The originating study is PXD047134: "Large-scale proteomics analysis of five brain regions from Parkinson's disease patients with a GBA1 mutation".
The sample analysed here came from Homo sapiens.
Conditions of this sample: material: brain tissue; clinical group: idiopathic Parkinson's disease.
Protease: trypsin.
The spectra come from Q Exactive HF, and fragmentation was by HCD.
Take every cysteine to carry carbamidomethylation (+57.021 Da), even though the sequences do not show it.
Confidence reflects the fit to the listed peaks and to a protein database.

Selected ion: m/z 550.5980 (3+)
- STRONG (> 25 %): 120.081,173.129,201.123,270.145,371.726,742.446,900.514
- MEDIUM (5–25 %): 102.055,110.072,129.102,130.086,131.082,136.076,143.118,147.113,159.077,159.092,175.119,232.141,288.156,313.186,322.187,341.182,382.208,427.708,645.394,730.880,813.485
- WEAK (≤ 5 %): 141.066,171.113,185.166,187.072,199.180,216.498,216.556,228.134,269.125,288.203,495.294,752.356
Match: no reliable match
Observed mass: 1648.772 Da